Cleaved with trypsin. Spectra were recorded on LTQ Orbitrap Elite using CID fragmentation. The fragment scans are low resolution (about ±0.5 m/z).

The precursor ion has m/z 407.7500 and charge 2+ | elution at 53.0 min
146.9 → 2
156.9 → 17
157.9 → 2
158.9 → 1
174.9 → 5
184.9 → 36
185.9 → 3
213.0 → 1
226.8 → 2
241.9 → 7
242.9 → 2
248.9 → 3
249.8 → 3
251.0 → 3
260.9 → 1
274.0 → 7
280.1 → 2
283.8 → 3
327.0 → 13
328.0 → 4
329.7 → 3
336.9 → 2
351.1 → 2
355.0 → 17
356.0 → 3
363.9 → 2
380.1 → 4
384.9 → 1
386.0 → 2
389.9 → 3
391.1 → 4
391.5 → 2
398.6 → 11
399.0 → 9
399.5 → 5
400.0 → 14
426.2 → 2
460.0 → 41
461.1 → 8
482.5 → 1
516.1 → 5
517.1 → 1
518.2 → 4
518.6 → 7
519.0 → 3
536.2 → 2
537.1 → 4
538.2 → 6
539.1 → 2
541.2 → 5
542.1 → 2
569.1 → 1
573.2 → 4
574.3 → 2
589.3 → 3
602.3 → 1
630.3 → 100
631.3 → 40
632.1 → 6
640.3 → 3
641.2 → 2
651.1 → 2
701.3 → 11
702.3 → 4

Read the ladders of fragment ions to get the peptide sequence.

The uncharged mass of the precursor at m/z 407.7500 (2+) is 813.485 Da.

y-ion series, C-terminus onward, starting at 19.018 (water plus a proton):
y1 174.9: +155.9 = R
y2 274.0: +99.1 = V
y3 460.0: +186.0 = W
y4 573.2: +113.2 = L/I
y5 630.3: +57.1 = G
y6 701.3: +71.0 = A
Delta (MH+ - last y): 113.2 = L/I

b series, read from the N-terminus, beginning at a proton (1.007):
b2 184.9: +183.9 = a gap (could be A + L/I, or P + S, in either order)
b3 241.9: +57.0 = G
b4 355.0: +113.1 = L/I
b5 541.2: +186.2 = W
b6 640.3: +99.1 = V
From the end of the b ladder to the whole peptide (MH+, less water): 156.2 = R

Match: LAGLWVR, calculated mass 813.486 Da. These steps cannot tell L from I.

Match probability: 0.99
Fragment annotation:
m/z 156.9: a2 or y1-H2O
m/z 174.9: y1
m/z 184.9: b2
m/z 241.9: b3
m/z 274.0: y2
m/z 327.0: a4
m/z 355.0: b4
m/z 356.0: b4 isotope
m/z 398.6: prec-H2O^2
m/z 460.0: y3
m/z 461.1: y3 isotope
m/z 541.2: b5
m/z 542.1: b5 isotope
m/z 573.2: y4
m/z 574.3: y4 isotope
m/z 630.3: y5
m/z 631.3: y5 isotope
m/z 640.3: b6
m/z 641.2: b6 isotope
m/z 701.3: y6
m/z 702.3: y6 isotope